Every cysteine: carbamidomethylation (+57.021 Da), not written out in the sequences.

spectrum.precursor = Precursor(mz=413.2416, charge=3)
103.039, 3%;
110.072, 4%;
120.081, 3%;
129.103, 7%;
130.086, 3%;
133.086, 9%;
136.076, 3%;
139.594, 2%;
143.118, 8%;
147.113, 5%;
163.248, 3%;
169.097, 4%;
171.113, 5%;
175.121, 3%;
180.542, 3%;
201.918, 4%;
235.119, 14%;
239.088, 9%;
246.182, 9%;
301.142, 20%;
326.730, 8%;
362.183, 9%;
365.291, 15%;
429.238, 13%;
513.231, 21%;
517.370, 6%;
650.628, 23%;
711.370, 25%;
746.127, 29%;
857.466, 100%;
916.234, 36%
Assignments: 147.11 y1; 246.18 y2; 857.47 y7; 429.24 y7++; 171.11 b2; 129.10 y1-H2O; 130.09 y1-NH3; 143.12 a2; 513.23 int. PHMF; 110.07 H immonium; 120.08 F immonium
Top candidate: VAPLPHMFVVK
P(correct): 90%
Alternatives: nothing close
Matched intensity: 44% | Cleavages seen: 4 of 10 | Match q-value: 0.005 | Protein: Succinate dehydrogenase [ubiquinone] iron-sulfur subunit, mitochondrial (CHLRE_06g264200v5, A8HX04) | Residues: 144-154 | Protein's organism: Chlamydomonas reinhardtii | Precursor neutral mass: 1236.703 Da

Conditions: The biological source of the sample is Chlamydomonas reinhardtii. The digest was prepared with trypsin. Data acquired on Q Exactive HF.